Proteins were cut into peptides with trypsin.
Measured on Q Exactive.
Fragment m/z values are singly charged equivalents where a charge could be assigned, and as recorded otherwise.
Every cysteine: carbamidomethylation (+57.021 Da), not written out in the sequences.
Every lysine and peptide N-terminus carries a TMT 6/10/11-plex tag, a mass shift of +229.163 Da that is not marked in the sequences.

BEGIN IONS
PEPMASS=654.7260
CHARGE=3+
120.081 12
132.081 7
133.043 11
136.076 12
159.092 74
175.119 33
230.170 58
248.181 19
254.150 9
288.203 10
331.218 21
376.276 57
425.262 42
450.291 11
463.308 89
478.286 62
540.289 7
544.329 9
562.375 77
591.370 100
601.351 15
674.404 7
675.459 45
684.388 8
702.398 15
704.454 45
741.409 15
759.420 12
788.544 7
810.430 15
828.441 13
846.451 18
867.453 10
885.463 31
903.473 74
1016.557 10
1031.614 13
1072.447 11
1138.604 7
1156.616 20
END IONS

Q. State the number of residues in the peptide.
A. Residues: 17.

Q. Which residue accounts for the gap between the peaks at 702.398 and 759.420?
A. The residue matching the gap of 57.022 is glycine (G), residue mass 57.021.

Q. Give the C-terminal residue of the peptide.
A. Lysine (K).

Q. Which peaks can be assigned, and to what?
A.
  376.276 y1 +K
  463.308 y2 +S
  562.375 y3 +V
  675.459 y4 +L
  788.544 y5 +L
  544.329 b4
  601.351 b5 +G
  702.398 b6 +T
  759.420 b7 +G
  846.451 b8 +S
  903.473 b9 +G
  1016.557 b10 +L
  684.388 b6-H2O
  741.409 b7-H2O
  828.441 b8-H2O
  885.463 b9-H2O
  1156.616 b12-H2O
  674.404 a6
  230.170 whole tag

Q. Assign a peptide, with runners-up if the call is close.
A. SLGGGTGSGLGTLLVSK
Estimated confidence: very high

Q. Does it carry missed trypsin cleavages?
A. No.

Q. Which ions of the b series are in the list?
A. b4, b5, b6, b7, b8, b9 and b10.

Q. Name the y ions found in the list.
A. y1, y2, y3, y4 and y5.

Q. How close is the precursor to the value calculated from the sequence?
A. Compared with the calculated m/z (654.7260), the error amounts to -0.1 ppm.